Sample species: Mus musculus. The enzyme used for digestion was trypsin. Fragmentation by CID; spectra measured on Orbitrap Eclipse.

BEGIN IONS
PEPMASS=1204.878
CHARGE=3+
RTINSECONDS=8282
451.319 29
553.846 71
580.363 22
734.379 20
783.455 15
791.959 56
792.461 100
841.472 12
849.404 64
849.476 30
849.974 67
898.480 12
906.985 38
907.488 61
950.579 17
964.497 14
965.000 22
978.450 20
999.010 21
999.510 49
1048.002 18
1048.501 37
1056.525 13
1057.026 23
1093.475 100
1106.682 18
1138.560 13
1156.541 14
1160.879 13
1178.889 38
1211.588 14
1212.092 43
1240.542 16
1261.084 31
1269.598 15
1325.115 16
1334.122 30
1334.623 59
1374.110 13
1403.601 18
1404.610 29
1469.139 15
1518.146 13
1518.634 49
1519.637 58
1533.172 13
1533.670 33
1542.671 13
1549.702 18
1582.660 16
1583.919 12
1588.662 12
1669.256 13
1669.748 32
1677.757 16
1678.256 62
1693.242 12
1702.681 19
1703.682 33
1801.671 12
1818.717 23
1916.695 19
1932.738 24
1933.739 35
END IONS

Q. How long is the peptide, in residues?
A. Length: 24 residues.

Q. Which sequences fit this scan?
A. [TMTpro]-NWEDEDFYDS[Phospho]DDDTFLDRTGLVEK[TMTpro], probability 99%

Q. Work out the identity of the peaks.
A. 792.461 (y11^2+i), 1093.475 (b6), 553.846 (y7^2), 849.404 (b4), 907.488 (y13^2+i), 1519.637 (b9+i), 791.959 (y11^2), 1518.634 (b9), 999.510 (y15-98^2+i), 906.985 (y13^2), 1048.501 (y15^2+i), 1933.739 (b13-98+i), 1703.682 (b11-98+i), 849.476 (y12^2), 1404.610 (b8+i), 451.319 (y1), 1932.738 (b13-98), 1057.026 (y16-98^2+i), 965.000 (y14^2+i), 580.363 (y2), 999.010 (y15-98^2), 978.450 (b5), 734.379 (b3), 1702.681 (b11-98), 1403.601 (b8), 1106.682 (y7), 1048.002 (y15^2), 950.579 (y6), 1240.542 (b7), 964.497 (y14^2), 1211.588 (y18-98^2), 1374.110 (y20-17^2), 1056.525 (y16-98^2), 898.480 (y13-17^2)